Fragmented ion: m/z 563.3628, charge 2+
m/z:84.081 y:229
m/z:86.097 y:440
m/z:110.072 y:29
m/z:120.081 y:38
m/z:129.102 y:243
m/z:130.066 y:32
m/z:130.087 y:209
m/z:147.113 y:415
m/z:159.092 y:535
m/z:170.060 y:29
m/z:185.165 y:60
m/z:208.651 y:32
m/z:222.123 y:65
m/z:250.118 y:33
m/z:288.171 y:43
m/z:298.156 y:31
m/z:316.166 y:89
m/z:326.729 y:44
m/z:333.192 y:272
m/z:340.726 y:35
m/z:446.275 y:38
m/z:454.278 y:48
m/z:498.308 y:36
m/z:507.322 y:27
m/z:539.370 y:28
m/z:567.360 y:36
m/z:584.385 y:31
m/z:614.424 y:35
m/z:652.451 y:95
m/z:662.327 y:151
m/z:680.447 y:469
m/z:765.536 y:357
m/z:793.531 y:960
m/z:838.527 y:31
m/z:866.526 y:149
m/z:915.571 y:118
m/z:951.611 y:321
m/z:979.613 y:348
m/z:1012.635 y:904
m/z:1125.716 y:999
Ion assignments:
147.113,y1 +K
333.192,y2 +W
446.275,y3 +L
915.571,y7
1012.635,y8 +P
454.278,b4
567.360,b5 +I
680.447,b6 +L
340.726,b6^2
793.531,b7 +L
979.613,b8 +W
129.102,y1-18
130.087,y1-17
316.166,y2-17
498.308,y8-17^2
539.370,a5
652.451,a6
765.536,a7
951.611,a8
1125.716,p
84.081,imm K-17
86.097,imm L/I
159.092,imm W
ID: LPSRILLWK (99%)
PTMs: none
Chemical formula: C55H92N14O11
Theoretical neutral mass: 1124.7070 Da
Mass error: +3.6 ppm
Backbone bonds with an ion: 7 of 8
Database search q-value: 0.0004
Protein: Matrix remodeling-associated protein 8 (MXRA8, Q9BRK3)
Species: Homo sapiens
Neutral mass: 1124.711 Da
Order not fixed by the main ion series: S3-R4

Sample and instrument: Species: Homo sapiens. Sample details: material: ovarian tumor tissue; clinical group: high-grade serous ovarian carcinoma; extract: MHC class I immunoprecipitated peptides (W6/32). The peptides were analyzed without enzymatic digestion. The mass spectrometer was Q Exactive HF.